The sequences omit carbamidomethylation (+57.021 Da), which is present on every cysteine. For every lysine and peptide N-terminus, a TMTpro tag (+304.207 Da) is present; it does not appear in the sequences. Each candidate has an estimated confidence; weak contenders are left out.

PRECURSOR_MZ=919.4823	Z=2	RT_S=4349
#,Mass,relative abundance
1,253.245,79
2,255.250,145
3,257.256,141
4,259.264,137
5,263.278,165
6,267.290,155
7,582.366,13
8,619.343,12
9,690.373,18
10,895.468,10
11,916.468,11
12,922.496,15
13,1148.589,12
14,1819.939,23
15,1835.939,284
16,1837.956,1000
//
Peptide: QGEAPEPQDMK
Reliability: high
Next best: none close
Formula: C66[13C]14H130N16[15N]4O26S
Matched intensity: 49%
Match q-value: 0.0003
Assigned peaks: {"582.37": "y(2)", "619.34": "b(3)", "690.37": "b(4)", "916.47": "b(6)", "922.50": "y(5)", "1148.59": "y(7)", "1837.96": "parent"}

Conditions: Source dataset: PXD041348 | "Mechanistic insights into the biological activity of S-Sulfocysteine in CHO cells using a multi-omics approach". Species of origin: Cricetulus griseus. Sample conditions: run type: fraction series; strain: CHO-K1 GS; material: cells; extract: tryptic peptides, high pH reversed-phase fraction; fraction: fraction 1. Digestion: trypsin. Spectra were acquired on timsTOF Pro.